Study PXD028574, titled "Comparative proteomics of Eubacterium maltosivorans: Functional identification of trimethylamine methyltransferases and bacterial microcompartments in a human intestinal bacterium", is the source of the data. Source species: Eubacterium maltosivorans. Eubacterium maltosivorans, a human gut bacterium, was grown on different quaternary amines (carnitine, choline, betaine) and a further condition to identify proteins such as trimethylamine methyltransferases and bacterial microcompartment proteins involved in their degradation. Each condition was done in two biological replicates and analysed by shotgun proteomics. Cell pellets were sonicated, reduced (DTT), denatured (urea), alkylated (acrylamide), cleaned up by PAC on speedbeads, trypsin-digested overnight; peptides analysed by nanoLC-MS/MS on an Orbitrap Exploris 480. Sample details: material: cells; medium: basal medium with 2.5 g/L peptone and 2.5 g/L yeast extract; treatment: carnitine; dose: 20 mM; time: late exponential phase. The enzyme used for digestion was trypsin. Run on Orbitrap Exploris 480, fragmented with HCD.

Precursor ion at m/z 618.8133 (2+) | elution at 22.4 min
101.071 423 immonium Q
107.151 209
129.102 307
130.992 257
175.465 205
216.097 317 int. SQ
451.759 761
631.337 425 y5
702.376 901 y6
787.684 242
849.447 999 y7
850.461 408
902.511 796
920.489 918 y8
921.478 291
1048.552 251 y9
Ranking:
- TSQAFAEDLVR (prob. 99%)
Mods: none
Molecular formula: C53H85N15O19
Backbone bonds with an ion: 5 of 10
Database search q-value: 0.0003
From protein: Aminotransferase (CPZ25_012285, A0A4P9C9D1)
Location: 336-346
Species: Eubacterium maltosivorans
Observed mass: 1235.612 Da
Residues whose order the peaks leave open: T1-S2, E7-R11